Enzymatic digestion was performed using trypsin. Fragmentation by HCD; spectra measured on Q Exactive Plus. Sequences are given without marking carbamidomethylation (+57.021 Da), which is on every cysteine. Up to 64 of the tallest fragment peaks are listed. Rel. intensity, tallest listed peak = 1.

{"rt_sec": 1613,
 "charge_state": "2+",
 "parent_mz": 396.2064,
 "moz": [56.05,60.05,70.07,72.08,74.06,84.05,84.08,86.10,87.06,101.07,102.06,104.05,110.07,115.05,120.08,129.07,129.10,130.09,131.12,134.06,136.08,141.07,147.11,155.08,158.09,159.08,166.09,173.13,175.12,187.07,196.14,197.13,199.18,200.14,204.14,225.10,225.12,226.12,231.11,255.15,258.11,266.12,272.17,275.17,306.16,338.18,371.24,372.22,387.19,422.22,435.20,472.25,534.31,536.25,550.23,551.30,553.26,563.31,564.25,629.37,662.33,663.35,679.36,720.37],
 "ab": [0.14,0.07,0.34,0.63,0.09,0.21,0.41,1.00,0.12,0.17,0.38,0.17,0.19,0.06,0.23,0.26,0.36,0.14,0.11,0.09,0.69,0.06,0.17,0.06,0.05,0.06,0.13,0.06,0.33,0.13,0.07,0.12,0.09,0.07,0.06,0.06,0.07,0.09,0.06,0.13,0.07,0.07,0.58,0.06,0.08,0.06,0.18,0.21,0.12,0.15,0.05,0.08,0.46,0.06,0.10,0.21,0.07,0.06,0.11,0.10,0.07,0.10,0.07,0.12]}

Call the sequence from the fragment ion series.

The precursor is at m/z 396.2064, its charge is 2+, and its neutral mass is 790.398 Da.

y ladder, read from the C-terminal end, beginning with water plus a proton (19.018):
y1 175.12: +156.10 = R
y2 272.17: +97.05 = P
y3 371.24: +99.07 = V
y4 534.31: +163.07 = Y
y5 663.35: +129.04 = E
y6 720.37: +57.02 = G
Step from the final y ion to the whole peptide (MH+): 71.04 = A

Series: b; read from: N-terminus; start: a proton (1.007):
b(n) 129.07: +128.06 = perhaps Q, or A + G (order unknown)
b(n) 258.11: +129.04 = E

The peptide comes out as AGEYVPR, calculated mass 790.397 Da.

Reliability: high, 99%
Assignments: 136.08 [imm. Y]; 72.08 [imm. V]; 272.17 [y2]; 534.31 [y4]; 102.06 [imm. E]; 70.07 [imm. P]; 175.12 [y1]; 129.07 [b2]; 84.05 [imm. E-H2O]; 371.24 [y3]; 101.07 [a2]; 255.15 [y2-NH3]; 720.37 [y6]; 663.35 [y5]; 258.11 [b3]; 158.09 [y1-NH3]